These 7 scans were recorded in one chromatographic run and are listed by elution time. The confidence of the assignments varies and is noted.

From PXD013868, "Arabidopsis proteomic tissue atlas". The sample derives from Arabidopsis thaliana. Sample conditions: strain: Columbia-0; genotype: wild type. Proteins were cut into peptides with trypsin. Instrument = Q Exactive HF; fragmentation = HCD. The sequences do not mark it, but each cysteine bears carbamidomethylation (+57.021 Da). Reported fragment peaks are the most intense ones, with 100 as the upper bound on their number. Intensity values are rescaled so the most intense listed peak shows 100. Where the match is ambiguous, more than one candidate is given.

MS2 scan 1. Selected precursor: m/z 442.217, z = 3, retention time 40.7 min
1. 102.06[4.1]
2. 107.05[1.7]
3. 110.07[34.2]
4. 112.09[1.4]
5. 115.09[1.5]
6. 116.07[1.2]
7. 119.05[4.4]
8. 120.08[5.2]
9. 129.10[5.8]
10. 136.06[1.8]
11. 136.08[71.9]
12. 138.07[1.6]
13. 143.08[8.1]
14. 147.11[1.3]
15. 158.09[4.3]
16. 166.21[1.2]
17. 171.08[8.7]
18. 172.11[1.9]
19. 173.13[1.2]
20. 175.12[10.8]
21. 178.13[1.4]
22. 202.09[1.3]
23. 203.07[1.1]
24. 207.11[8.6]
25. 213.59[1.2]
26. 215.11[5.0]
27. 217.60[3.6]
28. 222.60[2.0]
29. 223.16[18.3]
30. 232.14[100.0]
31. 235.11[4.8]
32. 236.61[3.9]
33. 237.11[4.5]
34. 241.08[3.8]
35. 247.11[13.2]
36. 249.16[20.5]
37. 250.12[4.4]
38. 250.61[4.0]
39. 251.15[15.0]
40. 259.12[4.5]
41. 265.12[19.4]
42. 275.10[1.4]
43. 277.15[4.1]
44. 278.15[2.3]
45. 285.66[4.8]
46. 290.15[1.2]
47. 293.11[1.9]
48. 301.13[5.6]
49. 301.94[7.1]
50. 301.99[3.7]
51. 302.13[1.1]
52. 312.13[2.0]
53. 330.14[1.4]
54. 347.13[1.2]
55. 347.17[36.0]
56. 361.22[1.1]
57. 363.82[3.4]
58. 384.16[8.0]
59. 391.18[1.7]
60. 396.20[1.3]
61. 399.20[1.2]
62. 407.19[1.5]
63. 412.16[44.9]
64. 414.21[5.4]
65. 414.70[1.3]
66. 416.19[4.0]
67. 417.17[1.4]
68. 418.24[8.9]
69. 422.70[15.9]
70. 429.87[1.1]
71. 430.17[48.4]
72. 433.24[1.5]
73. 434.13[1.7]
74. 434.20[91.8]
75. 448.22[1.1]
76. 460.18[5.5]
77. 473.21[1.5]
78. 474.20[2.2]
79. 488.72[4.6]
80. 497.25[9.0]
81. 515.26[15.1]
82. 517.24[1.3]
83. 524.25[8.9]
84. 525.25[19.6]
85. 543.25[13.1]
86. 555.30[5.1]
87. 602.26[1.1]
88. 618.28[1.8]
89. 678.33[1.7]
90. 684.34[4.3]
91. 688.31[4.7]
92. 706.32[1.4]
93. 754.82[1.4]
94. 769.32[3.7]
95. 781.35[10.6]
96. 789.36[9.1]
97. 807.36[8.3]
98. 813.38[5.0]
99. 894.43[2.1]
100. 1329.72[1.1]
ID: YLAYEEHGVSR picked at isotope +1 (confidence 98%)
Calculated monoisotopic mass: 1322.6255 Da
Bond coverage: 8 of 10
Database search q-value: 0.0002
Peaks accounted for: imm. Y 136.08, imm. H 110.07, a2 249.16, y1 175.12, y4 418.24, y9++ 524.25, y5 555.30, y7 813.38, y8++ 488.72, y6 684.34, y1-NH3 158.09, b2 277.15, imm. E 102.06, y5++ 278.15, y3-H2O++ 172.11, y7++ 407.19, b8-H2O++ 473.21, imm. R-NH3 112.09, y3 361.22

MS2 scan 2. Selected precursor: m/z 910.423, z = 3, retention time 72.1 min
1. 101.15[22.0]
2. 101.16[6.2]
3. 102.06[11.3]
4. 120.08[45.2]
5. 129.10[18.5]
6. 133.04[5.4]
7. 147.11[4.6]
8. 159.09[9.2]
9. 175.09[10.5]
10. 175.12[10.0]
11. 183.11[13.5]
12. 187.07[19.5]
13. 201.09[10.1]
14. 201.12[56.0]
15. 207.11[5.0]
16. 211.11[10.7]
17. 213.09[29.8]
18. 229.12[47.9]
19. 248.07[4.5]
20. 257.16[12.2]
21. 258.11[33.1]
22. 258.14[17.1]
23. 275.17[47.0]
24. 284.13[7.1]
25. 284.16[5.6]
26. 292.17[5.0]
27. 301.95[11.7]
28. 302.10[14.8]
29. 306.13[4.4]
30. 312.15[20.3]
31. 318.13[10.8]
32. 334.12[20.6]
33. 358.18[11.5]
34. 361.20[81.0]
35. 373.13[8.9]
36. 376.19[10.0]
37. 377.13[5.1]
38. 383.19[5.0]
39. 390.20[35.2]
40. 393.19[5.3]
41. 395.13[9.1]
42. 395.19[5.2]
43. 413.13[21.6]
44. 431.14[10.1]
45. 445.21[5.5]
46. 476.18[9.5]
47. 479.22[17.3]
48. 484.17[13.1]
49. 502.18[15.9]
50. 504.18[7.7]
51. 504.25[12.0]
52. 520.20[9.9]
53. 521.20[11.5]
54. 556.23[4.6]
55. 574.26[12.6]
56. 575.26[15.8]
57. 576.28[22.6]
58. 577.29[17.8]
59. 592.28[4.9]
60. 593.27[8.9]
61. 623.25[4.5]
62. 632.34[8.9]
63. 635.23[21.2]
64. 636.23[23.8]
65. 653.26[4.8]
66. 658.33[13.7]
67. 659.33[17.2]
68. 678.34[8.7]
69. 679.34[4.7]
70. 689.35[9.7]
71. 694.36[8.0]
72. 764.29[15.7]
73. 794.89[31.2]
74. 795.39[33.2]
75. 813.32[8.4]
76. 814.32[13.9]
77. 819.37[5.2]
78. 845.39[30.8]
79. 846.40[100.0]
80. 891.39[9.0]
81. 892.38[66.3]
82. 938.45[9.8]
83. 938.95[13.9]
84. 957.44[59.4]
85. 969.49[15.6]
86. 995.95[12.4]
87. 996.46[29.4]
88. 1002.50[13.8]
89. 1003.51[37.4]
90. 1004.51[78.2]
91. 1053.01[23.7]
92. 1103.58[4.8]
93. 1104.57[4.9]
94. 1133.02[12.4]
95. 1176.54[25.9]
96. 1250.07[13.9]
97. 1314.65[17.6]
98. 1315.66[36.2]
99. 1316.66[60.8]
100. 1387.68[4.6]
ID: EVFSCLDTADPDYKKPPSAEDWR picked at isotope +3 (confidence 90%)
Calculated monoisotopic mass: 2725.2330 Da
Bond coverage: 9 of 22
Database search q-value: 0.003
Peaks accounted for: y2 361.20, y8 957.44, a2 201.12, b2 229.12, imm. F 120.08, y13++ isotope 795.39, y13++ 794.89, y17++ isotope 996.46, y8++ 479.22, y16++ isotope 938.95, y17++ 995.95, b3-H2O 358.18, a1 102.06, b2-H2O 211.11, y1 175.12, b3 376.19, y16++ 938.45, int. SCLD 476.18, imm. W 159.09, int. PDYKK 632.34, int. ADP 284.13, b4-H2O 445.21, imm. C(cam) 133.04, b5 623.25

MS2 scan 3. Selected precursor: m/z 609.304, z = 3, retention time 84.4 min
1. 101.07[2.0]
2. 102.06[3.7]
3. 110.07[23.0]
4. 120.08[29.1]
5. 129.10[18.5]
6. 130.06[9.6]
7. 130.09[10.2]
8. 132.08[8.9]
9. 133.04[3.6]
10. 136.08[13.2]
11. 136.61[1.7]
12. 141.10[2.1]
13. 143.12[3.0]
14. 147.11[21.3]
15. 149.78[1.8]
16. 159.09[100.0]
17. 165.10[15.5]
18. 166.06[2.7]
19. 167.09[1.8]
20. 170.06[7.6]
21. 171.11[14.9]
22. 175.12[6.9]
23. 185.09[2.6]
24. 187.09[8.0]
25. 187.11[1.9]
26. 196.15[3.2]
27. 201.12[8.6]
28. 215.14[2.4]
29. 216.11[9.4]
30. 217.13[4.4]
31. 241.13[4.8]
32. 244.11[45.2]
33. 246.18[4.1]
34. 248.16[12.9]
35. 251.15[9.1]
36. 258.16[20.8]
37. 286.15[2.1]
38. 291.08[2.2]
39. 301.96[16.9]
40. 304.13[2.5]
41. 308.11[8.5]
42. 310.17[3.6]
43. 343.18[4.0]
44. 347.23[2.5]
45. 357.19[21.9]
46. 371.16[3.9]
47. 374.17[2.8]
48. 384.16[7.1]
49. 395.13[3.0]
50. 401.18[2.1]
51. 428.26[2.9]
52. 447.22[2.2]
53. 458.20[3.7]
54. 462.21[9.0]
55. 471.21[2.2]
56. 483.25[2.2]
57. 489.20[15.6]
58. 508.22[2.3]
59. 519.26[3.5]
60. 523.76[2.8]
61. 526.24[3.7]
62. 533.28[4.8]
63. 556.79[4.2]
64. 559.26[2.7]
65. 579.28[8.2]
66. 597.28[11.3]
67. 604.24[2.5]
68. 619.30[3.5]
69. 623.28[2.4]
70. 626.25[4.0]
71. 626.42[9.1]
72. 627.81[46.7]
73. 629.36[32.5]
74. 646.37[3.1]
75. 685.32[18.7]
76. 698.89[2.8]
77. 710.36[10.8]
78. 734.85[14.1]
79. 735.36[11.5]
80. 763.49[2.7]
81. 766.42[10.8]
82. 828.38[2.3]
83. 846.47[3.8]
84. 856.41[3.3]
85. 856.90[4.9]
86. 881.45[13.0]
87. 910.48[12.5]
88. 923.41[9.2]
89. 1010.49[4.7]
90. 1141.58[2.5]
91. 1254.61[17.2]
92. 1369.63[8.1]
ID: IGWVDPFEDHPGQVTK picked at isotope +1 (confidence 99%)
Calculated monoisotopic mass: 1823.8842 Da
Bond coverage: 13 of 15
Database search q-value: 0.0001
Peaks accounted for: imm. W 159.09, y11++ 627.81, int. GW 244.11, y6 629.36, imm. F 120.08, imm. H 110.07, b3 357.19, y1 147.11, int. WV-CO 258.16, y12++ 685.32, y1-H2O 129.10, y11 1254.61, int. DPFE 489.20, b2 171.11, y8 881.45, y2 248.16, y7 766.42, y1-NH3 130.09, int. GW-CO 216.11, int. VT 201.12, y10++ 579.28, y12 1369.63, y15++ isotope 856.90, y9 1010.49, int. GWV 343.18, imm. E 102.06, y11-NH3++ 619.30, y15++ 856.41, a2 143.12, int. PFE 374.17, y3 347.23, int. PGQVT 483.25, int. WV 286.15, imm. Q 101.07

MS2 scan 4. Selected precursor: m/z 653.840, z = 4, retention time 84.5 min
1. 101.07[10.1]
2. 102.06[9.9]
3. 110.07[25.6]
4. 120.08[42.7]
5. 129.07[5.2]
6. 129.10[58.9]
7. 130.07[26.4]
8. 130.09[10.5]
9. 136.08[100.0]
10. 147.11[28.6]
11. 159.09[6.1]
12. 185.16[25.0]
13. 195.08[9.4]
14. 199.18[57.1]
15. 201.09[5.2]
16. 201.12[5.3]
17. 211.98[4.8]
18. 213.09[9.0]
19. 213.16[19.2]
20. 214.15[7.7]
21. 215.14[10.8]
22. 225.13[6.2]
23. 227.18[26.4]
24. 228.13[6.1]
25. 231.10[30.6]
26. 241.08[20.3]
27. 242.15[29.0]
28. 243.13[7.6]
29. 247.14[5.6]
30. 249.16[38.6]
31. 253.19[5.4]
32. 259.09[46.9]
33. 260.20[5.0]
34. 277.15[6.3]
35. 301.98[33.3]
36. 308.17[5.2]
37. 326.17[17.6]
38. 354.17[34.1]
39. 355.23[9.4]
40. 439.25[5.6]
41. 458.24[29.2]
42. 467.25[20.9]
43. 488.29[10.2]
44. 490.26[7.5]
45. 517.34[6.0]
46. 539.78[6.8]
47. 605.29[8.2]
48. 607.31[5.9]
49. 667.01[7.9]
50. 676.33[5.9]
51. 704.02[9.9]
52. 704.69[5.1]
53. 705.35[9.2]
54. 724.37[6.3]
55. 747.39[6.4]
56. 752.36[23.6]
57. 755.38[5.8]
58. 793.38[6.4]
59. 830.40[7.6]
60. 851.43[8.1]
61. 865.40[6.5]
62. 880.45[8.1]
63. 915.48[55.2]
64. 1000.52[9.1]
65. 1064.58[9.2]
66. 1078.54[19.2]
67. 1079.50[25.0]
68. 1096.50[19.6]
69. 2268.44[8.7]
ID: EELLQLLEHDNAKYPLDDKAEK picked at isotope +1 (confidence 85%) or something else (confidence 15%)
Calculated monoisotopic mass: 2610.3177 Da
Bond coverage: 7 of 21
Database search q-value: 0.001
Peaks accounted for: imm. Y 136.08, y1-H2O 129.10, y8 915.48, b2 259.09, b3-H2O 354.17, a2 231.10, y8++ 458.24, y1 147.11, imm. H 110.07, b4-H2O 467.25, b2-H2O 241.08, y9 1078.54, int. PLD 326.17, y1-NH3 130.09, imm. Q 101.07, a1 102.06, int. LLQ 355.23, y6 705.35, y17+++ 667.01, y9++ 539.78, y19+++ 747.39

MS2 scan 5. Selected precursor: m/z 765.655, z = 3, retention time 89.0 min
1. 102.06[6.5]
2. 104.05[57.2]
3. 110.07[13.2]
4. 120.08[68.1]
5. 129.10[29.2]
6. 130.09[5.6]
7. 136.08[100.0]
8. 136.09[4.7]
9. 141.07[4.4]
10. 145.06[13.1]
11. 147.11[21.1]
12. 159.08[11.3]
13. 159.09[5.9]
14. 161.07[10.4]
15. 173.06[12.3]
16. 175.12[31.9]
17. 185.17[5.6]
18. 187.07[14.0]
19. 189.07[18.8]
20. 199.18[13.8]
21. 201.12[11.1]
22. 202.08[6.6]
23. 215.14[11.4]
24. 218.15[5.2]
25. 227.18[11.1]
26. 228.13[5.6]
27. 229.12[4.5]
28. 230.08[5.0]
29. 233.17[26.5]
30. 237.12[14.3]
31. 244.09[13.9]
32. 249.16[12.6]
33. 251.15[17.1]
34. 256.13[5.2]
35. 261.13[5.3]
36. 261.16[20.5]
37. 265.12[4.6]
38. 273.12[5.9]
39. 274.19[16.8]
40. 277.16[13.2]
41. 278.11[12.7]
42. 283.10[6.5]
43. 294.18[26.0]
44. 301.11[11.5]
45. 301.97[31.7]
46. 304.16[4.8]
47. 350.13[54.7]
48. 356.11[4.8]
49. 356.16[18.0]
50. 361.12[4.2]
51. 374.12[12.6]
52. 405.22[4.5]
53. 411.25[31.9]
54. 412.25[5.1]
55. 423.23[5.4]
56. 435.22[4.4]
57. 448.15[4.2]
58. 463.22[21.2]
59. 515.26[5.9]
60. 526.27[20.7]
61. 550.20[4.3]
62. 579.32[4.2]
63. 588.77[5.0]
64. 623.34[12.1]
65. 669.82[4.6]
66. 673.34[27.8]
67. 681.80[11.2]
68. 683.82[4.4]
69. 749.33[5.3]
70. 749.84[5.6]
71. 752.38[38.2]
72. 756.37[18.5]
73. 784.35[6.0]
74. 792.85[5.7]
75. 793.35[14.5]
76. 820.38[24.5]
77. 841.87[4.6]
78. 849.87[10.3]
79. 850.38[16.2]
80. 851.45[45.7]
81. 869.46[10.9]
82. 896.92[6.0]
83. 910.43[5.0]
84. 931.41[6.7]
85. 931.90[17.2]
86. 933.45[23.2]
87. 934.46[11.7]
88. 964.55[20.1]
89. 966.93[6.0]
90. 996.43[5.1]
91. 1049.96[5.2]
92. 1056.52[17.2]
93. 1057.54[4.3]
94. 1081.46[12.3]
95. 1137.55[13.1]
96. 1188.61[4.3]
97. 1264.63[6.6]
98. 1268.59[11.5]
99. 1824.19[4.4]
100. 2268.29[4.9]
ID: MGN(deam)GAYNSMDNGFLM(ox)FDHVR picked at isotope +2 (confidence 90%)
Calculated monoisotopic mass: 2291.9398 Da
Bond coverage: 16 of 19
Peaks accounted for: imm. Y 136.08, imm. F 120.08, imm. M 104.05, y1 175.12, y3 411.25, y5 673.34, y6 820.38, y7 933.45, y4 526.27, b2 189.07, y6-CH4SO 756.37, y15++ isotope 931.90, y2 274.19, y13++ isotope 793.35, int. N(deam)GA 244.09, imm. H 110.07, y9 1137.55, y19++ 1081.46, int. GN(deam)GA 301.11, y7-CH4SO 869.46, a2 161.07, y14++ 849.87, y15++ 931.41, y13-NH3++ 784.35, y16++ 966.93, y13++ 792.85, y12++ isotope 749.84, y12++ 749.33, int. GN(deam)G 230.08, y11++ 683.82, b4 361.12, int. NSMD 448.15

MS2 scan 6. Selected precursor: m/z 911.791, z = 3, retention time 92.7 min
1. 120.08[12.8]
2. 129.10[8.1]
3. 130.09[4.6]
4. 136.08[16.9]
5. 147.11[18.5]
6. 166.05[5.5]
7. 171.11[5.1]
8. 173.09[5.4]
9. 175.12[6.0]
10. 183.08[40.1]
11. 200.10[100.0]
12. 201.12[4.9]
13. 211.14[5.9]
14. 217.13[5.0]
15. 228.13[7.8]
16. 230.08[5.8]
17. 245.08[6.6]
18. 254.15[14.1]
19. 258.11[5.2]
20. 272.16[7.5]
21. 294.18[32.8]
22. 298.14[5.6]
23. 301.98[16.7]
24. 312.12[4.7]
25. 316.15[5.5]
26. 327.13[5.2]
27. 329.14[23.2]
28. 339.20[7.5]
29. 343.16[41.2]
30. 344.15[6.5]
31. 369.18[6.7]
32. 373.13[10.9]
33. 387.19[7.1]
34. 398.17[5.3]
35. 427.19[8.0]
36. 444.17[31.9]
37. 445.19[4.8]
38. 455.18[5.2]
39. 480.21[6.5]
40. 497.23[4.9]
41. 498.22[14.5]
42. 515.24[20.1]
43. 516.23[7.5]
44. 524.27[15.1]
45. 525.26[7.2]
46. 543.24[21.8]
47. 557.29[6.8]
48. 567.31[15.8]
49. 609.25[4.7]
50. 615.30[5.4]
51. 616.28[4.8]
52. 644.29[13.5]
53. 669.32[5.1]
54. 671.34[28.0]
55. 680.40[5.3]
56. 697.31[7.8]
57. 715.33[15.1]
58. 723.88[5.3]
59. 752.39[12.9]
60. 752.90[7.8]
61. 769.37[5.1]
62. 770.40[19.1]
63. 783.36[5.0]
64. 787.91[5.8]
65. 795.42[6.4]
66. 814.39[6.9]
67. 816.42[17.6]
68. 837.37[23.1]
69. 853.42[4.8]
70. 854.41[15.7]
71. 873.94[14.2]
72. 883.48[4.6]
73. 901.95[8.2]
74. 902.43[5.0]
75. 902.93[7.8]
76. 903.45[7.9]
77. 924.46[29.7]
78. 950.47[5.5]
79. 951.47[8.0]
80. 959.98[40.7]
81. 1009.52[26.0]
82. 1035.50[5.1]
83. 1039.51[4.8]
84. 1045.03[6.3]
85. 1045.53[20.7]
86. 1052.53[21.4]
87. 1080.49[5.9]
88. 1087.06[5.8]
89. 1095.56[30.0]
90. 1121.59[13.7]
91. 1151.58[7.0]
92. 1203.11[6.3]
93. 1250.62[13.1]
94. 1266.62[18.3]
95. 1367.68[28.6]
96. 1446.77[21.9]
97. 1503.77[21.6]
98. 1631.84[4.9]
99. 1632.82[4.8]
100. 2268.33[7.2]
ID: AQEDVTAVATN(deam)GAGPVETHLVFTEFK picked at isotope +1 (confidence 90%)
Calculated monoisotopic mass: 2731.3341 Da
Bond coverage: 21 of 25
Peaks accounted for: b2 200.10, y18++ 959.98, b2-NH3 183.08, y2 294.18, b4 444.17, y21++ 1095.56, y17++ 924.46, y5 671.34, y19++ 1009.52, b3 329.14, y12 1446.77, b5 543.24, y13 1503.77, y20++ isotope 1045.53, a5 515.24, y6 770.40, y1 147.11, y15++ 816.42, b7 715.33, y4 524.27, y16++ 873.94, int. GPV 254.15, y9 1121.59, b6 644.29, y10 1250.62, y13++ 752.39, imm. F 120.08, y1-H2O 129.10, y18-NH3++ 951.47, b7-H2O 697.31, int. VTA 272.16, int. DVTA 387.19, b8 814.39, int. ED 245.08, int. EDV 344.15, y20++ 1045.03, y14++ 787.91, y21-NH3++ 1087.06, int. DVT-H2O 298.14, int. DVT 316.15, int. TA 173.09, y12++ 723.88, int. QE 258.11, int. AV 171.11, int. VT 201.12, y15 1631.84, b3-NH3 312.12, y7 883.48, y1-NH3 130.09

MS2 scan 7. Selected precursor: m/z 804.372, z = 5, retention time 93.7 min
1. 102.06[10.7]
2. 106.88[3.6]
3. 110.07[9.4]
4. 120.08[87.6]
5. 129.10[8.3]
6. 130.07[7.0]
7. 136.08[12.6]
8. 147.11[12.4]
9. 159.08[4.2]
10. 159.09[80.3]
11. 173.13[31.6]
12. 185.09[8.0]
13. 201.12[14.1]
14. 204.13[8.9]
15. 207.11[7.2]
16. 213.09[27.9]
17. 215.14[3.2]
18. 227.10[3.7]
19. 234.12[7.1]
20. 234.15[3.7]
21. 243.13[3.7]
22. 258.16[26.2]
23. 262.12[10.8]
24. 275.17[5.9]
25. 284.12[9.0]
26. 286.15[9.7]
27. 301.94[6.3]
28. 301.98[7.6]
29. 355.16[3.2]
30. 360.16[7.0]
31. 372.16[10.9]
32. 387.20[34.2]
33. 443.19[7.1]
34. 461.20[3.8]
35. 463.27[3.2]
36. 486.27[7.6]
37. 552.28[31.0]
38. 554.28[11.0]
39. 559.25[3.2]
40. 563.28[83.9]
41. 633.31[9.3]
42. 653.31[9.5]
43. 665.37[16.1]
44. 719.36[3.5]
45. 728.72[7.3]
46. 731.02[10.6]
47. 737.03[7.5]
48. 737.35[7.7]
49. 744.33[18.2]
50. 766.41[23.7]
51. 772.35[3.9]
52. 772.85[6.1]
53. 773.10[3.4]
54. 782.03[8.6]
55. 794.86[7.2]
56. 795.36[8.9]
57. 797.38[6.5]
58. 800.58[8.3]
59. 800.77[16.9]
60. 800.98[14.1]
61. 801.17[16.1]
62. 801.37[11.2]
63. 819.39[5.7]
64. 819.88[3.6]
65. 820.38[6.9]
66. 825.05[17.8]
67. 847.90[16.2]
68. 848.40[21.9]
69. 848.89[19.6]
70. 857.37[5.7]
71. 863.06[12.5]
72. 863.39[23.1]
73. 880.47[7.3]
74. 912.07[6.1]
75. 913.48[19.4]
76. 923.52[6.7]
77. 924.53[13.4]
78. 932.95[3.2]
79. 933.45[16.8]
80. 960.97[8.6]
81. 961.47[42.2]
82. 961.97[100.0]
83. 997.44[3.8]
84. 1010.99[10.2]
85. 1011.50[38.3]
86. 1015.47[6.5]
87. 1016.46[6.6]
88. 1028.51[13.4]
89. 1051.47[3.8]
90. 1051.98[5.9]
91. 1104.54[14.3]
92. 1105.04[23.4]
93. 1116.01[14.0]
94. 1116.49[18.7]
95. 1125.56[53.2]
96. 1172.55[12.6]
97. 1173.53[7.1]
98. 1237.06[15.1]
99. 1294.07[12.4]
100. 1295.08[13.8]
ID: AYHSLFM(ox)HNMCIRPTPEELENFGTPDFTIYNAGK picked at isotope +1 (confidence 65%) or AYHSLFMHNM(ox)CIRPTPEELENFGTPDFTIYNAGK picked at isotope +1 (confidence 20%) or AYHSLFM(ox)HNMCIRPTPEELEN(deam)FGTPDFTIYNAGK (confidence 15%)
Peaks accounted for (first sequence): imm. F 120.08, y10++ 563.28, y10 1125.56, y5 552.28, y7 766.41, y8 913.48, b18+++ 744.33, b20+++ 825.05, prec-NH3^5 800.77, prec-NH3^5 2nd isotope 801.17, y6 665.37, b20++ 1237.06, prec-NH3^5 isotope 800.98, b18++ 1116.01, y9 1028.51, imm. Y 136.08, b19++ 1172.55, b21+++ 863.06, y1 147.11, b21++ 1294.07, prec-NH3^5 3rd isotope 801.37, b5-H2O 554.28, b3 372.16, imm. E 102.06, imm. H 110.07, y12-H2O++ 633.31, y2 204.13, b19+++ 782.03, y1-H2O 129.10, prec-H2O^5 800.58, int. PDFTIY 737.35, a2 207.11, int. PDF 360.16, b22+++ 912.07, y3 275.17, b17++ isotope 1051.98, int. TPDF 461.20, b17++ 1051.47, b6 719.36, b9++ 559.25